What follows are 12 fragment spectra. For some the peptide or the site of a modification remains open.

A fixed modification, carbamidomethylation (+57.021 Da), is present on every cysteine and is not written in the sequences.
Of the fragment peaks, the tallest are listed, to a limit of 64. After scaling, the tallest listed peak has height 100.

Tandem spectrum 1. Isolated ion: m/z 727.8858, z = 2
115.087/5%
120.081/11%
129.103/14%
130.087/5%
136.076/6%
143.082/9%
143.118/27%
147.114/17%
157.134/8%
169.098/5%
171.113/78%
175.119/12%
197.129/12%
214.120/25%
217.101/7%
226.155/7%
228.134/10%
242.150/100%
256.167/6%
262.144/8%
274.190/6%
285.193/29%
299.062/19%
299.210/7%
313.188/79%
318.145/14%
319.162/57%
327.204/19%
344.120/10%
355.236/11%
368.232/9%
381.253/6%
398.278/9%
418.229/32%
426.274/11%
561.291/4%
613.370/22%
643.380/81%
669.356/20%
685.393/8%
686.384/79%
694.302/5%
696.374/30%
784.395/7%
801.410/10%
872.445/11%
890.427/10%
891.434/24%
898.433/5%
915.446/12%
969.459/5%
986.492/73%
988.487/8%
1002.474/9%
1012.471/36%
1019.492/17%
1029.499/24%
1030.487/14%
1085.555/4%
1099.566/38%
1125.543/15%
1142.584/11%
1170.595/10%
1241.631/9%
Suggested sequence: VAAAINNDPK(+43.01)VGDK, fairly high
Elemental formula: C61H103N19O22 | Monoisotopic mass: 1453.7525 Da | Bond coverage: 10 of 13 | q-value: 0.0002 | Neutral mass: 1453.757 Da
Assigned peaks: 242.150 (b3); 686.384 (y6); 313.188 (b4); 171.113 (b2); 319.162 (y3); 1012.471 (y9-NH3); 418.229 (y4); 285.193 (a4); 143.118 (a2); 214.120 (int. AAA); 1029.499 (y9); 669.356 (y6-NH3); 327.204 (int. AAAI); 147.114 (y1); 129.103 (y1-H2O); 1142.584 (y10); 426.274 (b5); 344.120 (int. NND); 801.410 (y7); 228.134 (int. IN); 398.278 (a5); 143.082 (int. AA); 368.232 (int. PK(+43.01)V); 262.144 (y2); 256.167 (int. AAI); 898.433 (y8-NH3); 130.087 (y1-NH3); 115.087 (int. AA-CO)

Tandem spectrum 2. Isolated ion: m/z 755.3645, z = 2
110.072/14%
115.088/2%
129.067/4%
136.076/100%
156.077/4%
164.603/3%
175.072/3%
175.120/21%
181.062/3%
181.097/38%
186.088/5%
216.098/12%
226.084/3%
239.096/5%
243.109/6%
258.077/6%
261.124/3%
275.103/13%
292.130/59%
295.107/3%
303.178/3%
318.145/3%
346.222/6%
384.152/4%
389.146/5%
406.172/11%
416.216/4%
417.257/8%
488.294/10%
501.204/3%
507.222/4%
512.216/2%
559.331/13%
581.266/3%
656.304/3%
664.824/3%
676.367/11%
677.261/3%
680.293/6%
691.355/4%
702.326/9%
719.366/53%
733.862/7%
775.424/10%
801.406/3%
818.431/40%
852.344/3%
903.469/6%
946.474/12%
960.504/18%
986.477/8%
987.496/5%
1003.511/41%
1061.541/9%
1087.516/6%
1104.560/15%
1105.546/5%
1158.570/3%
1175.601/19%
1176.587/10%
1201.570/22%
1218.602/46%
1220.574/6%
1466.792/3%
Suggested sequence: YQNTGQVCAAAK(+43.01)R, fairly high
Elemental formula: C61H100N22O21S | Monoisotopic mass: 1508.7154 Da | Bond coverage: 10 of 12 | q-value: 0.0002 | Neutral mass: 1508.714 Da
Assigned peaks: 136.076 (Imm-Y); 292.130 (b2); 719.366 (y6); 1218.602 (y11); 1003.511 (y9); 818.431 (y7); 1201.570 (y11-NH3); 175.120 (y1); 1104.560 (y10); 275.103 (b2-NH3); 559.331 (y5); 216.098 (int. NT); 406.172 (b3); 488.294 (y4); 417.257 (y3); 986.477 (y9-NH3); 243.109 (int. QN); 346.222 (y2); 389.146 (b3-NH3); 186.088 (int. GQ); 507.222 (b4); 664.824 (y12-H2O 2+); 801.406 (y7-NH3)

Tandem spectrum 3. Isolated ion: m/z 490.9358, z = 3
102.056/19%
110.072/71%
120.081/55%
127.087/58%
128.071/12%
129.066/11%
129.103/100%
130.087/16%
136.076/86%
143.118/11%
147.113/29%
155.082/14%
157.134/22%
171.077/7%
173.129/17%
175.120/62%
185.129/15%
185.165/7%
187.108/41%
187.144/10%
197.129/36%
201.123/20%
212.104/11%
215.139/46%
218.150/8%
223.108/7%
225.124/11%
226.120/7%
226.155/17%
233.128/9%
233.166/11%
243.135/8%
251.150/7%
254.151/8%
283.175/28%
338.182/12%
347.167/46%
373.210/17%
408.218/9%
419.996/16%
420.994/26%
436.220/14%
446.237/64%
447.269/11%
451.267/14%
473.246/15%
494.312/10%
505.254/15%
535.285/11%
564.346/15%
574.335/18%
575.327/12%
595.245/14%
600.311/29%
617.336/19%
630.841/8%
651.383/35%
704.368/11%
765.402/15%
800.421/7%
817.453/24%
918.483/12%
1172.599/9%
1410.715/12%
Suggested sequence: EIGPGVTSLK(+43.01)VGDR, fairly high
Elemental formula: C62H107N19O22 | Monoisotopic mass: 1469.7838 Da | Bond coverage: 6 of 13 | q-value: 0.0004 | Neutral mass: 1469.786 Da
Assigned peaks: 446.237 (y4); 175.120 (y1); 215.139 (a2); 347.167 (y3); 600.311 (y5-NH3); 817.453 (y7); 617.336 (y5); 102.056 (a1); 436.220 (b5-H2O); 212.104 (int. GPG); 535.285 (b6-H2O); 225.124 (b2-H2O); 243.135 (b2); 254.151 (int. PGV); 800.421 (y7-NH3)

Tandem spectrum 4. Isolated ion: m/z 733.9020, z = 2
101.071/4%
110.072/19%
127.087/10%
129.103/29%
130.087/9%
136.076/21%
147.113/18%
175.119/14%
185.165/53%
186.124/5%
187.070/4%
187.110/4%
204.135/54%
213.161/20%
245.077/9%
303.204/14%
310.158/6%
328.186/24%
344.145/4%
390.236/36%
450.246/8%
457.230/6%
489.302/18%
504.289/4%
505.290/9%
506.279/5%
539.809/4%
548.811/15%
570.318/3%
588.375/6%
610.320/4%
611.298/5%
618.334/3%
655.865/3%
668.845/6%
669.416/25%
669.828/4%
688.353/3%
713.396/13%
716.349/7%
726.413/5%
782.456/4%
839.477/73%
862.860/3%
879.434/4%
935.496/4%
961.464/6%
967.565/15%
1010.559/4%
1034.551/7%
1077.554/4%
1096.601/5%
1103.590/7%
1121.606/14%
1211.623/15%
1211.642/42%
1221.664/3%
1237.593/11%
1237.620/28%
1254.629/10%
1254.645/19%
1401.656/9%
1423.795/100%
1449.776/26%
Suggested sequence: LVDEK(+43.01)GGHVVSVGK, fairly high
Elemental formula: C63H107N19O21 | Monoisotopic mass: 1465.7889 Da | Bond coverage: 11 of 13 | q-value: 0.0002 | Neutral mass: 1465.789 Da
Assigned peaks: 839.477 (y9); 204.135 (y2); 185.165 (a2); 390.236 (y4); 129.103 (y1-H2O); 1237.620 (y12-NH3); 328.186 (b3); 213.161 (b2); 1254.645 (y12); 110.072 (Imm-H); 489.302 (y5); 147.113 (y1); 1121.606 (y11-H2O); 303.204 (y3); 130.087 (y1-NH3); 245.077 (int. DE); 588.375 (y6); 457.230 (b4); 961.464 (b9-NH3); 668.845 (y13-NH3 2+); 611.298 (b5-NH3); 186.124 (y2-H2O); 344.145 (int. VDE); 610.320 (b5-H2O); 879.434 (b8); 187.110 (y2-NH3); 782.456 (y8); 570.318 (y11 2+)

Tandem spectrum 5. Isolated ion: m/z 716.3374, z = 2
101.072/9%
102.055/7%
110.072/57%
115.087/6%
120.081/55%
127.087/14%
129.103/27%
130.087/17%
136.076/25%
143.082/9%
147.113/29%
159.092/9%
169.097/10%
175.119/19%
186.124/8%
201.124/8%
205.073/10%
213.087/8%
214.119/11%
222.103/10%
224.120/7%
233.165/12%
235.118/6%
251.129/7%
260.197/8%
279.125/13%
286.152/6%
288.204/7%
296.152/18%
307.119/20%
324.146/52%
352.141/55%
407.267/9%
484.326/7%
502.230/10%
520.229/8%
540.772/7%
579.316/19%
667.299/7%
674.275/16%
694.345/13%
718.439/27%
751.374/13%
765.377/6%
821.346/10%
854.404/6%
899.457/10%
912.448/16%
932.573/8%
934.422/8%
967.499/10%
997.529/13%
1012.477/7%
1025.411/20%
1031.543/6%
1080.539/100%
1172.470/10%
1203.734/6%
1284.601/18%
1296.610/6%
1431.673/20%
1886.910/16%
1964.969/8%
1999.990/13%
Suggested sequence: (+27.99)-WHPAFADGDFIK, fairly high
Elemental formula: C69H90N16O18 | Monoisotopic mass: 1430.6619 Da | Bond coverage: 8 of 11 | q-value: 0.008 | Neutral mass: 1430.660 Da
Assigned peaks: 1080.539 (y10); 110.072 (Imm-H); 352.141 (b2); 120.081 (Imm-F); 324.146 (a2); 147.113 (y1); 129.103 (y1-H2O); 1025.411 (b9); 1431.673 (precursor); 579.316 (y5); 130.087 (y1-NH3); 912.448 (y8); 694.345 (y6); 169.097 (int. PA); 1172.470 (b10); 502.230 (int. PAFAD); 407.267 (y3); 159.092 (Imm-W); 520.229 (b4); 260.197 (y2); 540.772 (y10 2+); 667.299 (b5); 765.377 (y7); 235.118 (int. HP)

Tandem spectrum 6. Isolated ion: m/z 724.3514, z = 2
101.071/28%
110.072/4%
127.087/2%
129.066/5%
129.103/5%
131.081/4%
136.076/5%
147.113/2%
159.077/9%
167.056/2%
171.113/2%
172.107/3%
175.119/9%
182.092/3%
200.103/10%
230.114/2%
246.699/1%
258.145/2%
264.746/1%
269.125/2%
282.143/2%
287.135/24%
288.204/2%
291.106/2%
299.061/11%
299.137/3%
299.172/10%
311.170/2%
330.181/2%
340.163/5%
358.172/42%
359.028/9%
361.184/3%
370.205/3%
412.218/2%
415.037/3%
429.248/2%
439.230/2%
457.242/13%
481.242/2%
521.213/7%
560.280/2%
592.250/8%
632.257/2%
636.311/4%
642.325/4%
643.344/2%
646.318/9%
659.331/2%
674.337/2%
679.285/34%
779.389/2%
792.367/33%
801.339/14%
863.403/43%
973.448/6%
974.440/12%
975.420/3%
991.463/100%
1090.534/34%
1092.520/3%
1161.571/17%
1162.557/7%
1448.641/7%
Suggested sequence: SAQAVQALSACGER, high
Elemental formula: C57H98N20O22S | Monoisotopic mass: 1446.6885 Da | Bond coverage: 11 of 13 | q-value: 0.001 | Neutral mass: 1446.688 Da | Specificity: one end was not made by the enzyme
Assigned peaks: 991.463 (y9); 863.403 (y8); 358.172 (b4); 679.285 (y6); 1090.534 (y10); 792.367 (y7); 101.071 (Imm-Q); 287.135 (b3); 1161.571 (y11); 457.242 (b5); 974.440 (y9-NH3); 200.103 (int. AQ); 299.172 (int. QAV); 159.077 (b2); 175.119 (y1); 592.250 (y5); 521.213 (y4); 973.448 (y9-H2O); 340.163 (b4-H2O); 636.311 (y12-H2O 2+); 131.081 (a2); 361.184 (y3); 172.107 (int. AQ-CO); 429.248 (a5); 439.230 (b5-H2O); 269.125 (b3-H2O); 171.113 (int. AV)

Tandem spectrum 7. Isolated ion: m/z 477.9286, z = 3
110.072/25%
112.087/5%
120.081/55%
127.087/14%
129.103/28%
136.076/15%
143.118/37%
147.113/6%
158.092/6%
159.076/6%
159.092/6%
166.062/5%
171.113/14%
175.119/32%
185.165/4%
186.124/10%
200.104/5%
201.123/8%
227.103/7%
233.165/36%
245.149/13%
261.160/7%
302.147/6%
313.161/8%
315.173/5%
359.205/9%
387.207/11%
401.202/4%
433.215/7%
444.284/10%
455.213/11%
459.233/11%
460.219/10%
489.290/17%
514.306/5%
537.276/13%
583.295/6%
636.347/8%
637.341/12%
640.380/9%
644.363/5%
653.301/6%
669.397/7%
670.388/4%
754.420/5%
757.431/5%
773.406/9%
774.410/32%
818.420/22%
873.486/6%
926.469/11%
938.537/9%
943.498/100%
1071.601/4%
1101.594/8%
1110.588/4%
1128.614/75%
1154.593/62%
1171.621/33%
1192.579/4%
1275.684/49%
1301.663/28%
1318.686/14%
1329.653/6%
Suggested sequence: LFGK(+43.01)PEIDGTRR, medium
Neutral mass: 1430.764 Da
Assigned peaks: 943.498 (b8); 1154.593 (y10-NH3); 120.081 (Imm-F); 233.165 (a2); 1171.621 (y10); 175.119 (y1); 1301.663 (y11-NH3); 489.290 (b4); 1318.686 (y11); 245.149 (b4 2+); 926.469 (b8-NH3); 455.213 (int. PEID); 359.205 (y6 2+); 227.103 (int. PE); 261.160 (b2); 159.076 (int. GT); 158.092 (y1-NH3); 112.087 (Imm-R-NH3)

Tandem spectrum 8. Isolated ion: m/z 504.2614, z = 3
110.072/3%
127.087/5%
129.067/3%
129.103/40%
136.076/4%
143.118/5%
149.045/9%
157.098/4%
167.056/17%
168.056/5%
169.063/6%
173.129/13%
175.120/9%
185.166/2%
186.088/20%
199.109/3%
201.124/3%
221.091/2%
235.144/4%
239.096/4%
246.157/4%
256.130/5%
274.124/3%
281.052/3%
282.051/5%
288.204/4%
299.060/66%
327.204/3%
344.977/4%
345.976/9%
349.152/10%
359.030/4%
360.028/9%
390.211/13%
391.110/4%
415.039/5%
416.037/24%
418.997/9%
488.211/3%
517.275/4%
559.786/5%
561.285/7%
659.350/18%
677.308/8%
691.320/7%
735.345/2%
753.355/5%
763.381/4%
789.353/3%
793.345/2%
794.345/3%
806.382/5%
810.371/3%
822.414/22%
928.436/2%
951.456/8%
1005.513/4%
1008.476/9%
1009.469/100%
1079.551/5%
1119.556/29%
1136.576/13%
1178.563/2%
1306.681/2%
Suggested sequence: unknown
Neutral mass: 1509.762 Da

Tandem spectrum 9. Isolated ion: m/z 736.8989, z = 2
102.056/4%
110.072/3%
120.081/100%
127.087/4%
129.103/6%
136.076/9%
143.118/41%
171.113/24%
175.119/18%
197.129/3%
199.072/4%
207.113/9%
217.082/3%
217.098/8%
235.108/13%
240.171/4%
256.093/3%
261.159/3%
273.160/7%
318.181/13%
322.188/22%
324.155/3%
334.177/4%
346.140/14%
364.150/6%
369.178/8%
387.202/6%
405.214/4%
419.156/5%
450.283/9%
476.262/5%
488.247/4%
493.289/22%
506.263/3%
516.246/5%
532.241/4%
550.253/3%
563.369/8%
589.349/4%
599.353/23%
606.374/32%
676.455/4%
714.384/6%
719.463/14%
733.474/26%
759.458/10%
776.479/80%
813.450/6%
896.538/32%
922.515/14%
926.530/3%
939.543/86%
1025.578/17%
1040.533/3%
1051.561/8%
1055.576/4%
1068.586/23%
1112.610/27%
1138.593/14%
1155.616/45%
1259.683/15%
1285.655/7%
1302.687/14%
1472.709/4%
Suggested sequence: GIFSEYGLLK(+43.01)FR, fairly high
Elemental formula: C70H105N17O18 | Monoisotopic mass: 1471.7823 Da | Bond coverage: 10 of 11 | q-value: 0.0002 | Neutral mass: 1471.783 Da
Assigned peaks: 120.081 (Imm-F); 939.543 (y7); 776.479 (y6); 1155.616 (y9); 143.118 (a2); 606.374 (y4); 171.113 (b2); 1068.586 (y8); 322.188 (y2); 493.289 (y3); 175.119 (y1); 719.463 (y5); 1302.687 (y10); 346.140 (int. FSE-H2O); 922.515 (y7-NH3); 1138.593 (y9-NH3); 318.181 (b3); 235.108 (int. FS); 759.458 (y6-NH3); 136.076 (Imm-Y); 207.113 (int. FS-CO); 1051.561 (y8-NH3); 217.098 (int. FS-H2O); 1285.655 (y10-NH3); 364.150 (int. FSE); 387.202 (b4-H2O); 476.262 (y3-NH3); 516.246 (b5-H2O); 405.214 (b4); 589.349 (y4-NH3); 199.072 (int. SE-H2O); 102.056 (Imm-E); 334.177 (int. YGL); 261.159 (int. IF); 217.082 (int. SE)

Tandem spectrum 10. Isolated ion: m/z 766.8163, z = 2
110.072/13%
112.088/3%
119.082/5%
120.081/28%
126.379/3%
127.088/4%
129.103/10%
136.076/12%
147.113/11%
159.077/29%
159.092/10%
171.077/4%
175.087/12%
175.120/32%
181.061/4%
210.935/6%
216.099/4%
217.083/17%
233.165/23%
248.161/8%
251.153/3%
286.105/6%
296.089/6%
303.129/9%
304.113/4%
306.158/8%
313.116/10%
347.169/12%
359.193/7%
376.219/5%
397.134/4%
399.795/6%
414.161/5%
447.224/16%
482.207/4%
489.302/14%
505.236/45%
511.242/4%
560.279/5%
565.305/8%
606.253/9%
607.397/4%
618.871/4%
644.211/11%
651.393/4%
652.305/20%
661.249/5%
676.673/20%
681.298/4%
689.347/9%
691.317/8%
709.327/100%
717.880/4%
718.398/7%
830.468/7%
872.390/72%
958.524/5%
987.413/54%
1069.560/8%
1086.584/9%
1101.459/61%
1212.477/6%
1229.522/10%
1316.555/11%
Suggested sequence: TN(+0.98)SQNDYGFGTGDR, high
Elemental formula: C62H89N19O27 | Monoisotopic mass: 1531.6175 Da | Bond coverage: 10 of 13 | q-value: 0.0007 | Neutral mass: 1531.618 Da
Assigned peaks: 709.327 (y7); 872.390 (y8); 1101.459 (y10); 987.413 (y9); 505.236 (y5); 175.120 (y1); 159.077 (int. GT); 120.081 (Imm-F); 652.305 (y6); 217.083 (b2); 136.076 (Imm-Y); 347.169 (y3); 644.211 (b6-NH3); 1316.555 (y12); 1229.522 (y11); 606.253 (y11-H2O 2+); 691.317 (y7-H2O); 286.105 (b3-H2O); 1212.477 (y11-NH3); 661.249 (b6); 414.161 (b4-H2O); 216.099 (int. SQ); 304.113 (b3); 112.088 (Imm-R-NH3)

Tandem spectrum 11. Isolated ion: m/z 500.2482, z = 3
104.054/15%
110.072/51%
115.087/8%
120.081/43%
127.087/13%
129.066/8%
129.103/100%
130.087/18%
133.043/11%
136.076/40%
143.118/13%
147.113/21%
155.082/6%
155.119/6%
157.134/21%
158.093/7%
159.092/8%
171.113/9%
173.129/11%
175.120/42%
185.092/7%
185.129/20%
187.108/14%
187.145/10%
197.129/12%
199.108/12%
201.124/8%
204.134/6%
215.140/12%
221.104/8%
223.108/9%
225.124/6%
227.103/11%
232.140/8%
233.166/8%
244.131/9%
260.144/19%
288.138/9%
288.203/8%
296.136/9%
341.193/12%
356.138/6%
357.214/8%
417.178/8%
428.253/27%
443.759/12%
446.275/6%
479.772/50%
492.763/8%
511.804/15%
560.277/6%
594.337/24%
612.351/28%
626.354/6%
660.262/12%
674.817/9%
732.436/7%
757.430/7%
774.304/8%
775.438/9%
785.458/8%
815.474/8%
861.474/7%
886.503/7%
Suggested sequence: (+43.01)-MLEDQNLISAHGK, fairly high
Elemental formula: C62H103N19O22S | Monoisotopic mass: 1497.7246 Da | Bond coverage: 8 of 12 | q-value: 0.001 | Neutral mass: 1497.723 Da
Assigned peaks: 129.103 (y1-H2O); 110.072 (Imm-H); 612.351 (y6); 428.253 (int. NLIS); 594.337 (y6-H2O); 147.113 (y1); 260.144 (a2); 130.087 (y1-NH3); 104.054 (Imm-M); 187.108 (y2-NH3); 660.262 (b5); 341.193 (y3); 288.138 (b2); 296.136 (int. SAH); 774.304 (b6); 417.178 (b3); 204.134 (y2)

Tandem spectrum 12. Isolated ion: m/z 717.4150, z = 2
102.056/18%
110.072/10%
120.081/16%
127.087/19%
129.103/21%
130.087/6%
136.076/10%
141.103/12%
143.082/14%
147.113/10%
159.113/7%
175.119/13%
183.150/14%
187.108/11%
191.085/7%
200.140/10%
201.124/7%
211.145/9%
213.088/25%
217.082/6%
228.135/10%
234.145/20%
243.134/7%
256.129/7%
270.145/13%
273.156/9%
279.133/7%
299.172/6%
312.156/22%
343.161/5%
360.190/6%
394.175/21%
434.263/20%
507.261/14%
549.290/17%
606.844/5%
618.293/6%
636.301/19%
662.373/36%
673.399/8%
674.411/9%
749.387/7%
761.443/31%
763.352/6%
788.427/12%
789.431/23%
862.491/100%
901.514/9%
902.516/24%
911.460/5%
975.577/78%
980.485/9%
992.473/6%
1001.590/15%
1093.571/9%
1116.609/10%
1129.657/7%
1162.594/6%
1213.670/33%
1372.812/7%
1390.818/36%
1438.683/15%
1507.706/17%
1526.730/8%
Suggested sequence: VSTK(+43.01)LTVLDSLSK, fairly high
Elemental formula: C62H112N16O22 | Monoisotopic mass: 1432.8137 Da | Bond coverage: 9 of 12 | Neutral mass: 1432.815 Da
Assigned peaks: 862.491 (y8); 975.577 (y9); 662.373 (y6); 761.443 (y7); 129.103 (y1-H2O); 434.263 (y4); 234.145 (y2); 549.290 (y5); 270.145 (b3-H2O); 187.108 (b2); 147.113 (y1); 159.113 (a2); 1129.657 (y10-NH3); 360.190 (int. STK(+43.01)); 130.087 (y1-NH3)

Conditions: Biological source: Enterobacter cloacae. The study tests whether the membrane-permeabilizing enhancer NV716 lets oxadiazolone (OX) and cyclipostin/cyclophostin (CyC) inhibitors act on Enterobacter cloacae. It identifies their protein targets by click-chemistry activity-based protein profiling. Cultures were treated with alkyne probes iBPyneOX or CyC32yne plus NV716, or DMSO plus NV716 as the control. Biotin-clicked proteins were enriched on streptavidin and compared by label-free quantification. Digestion of the proteins employed trypsin. Measurements were performed with Q Exactive Plus as the instrument. The peak lists were processed by MaxQuant, which moves fragments of known charge to their 1+ m/z.